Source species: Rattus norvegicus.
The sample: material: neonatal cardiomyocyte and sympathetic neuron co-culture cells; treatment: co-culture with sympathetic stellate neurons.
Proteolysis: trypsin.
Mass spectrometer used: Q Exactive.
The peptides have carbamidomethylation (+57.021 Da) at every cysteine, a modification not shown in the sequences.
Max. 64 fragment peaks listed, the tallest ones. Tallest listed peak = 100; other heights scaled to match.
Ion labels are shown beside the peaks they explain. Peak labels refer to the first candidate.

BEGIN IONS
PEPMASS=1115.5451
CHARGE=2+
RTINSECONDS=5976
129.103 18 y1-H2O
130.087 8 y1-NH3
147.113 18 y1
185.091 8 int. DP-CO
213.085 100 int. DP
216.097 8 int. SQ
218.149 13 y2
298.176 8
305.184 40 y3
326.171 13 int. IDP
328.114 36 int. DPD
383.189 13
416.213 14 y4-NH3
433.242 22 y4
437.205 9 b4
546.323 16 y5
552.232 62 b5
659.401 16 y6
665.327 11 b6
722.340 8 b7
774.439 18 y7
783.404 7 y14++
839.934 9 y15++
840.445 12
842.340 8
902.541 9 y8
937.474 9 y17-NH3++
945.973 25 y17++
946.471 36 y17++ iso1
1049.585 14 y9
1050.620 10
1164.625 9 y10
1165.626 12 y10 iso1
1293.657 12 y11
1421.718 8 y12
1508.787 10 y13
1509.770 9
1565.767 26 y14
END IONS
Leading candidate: [Gln->pyro-Glu]-QIDPDLGSQEDFKDLLQSAK (very high, 99%)
Explained intensity: 91%
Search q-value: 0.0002
Stretches of unproven order: Q1-D3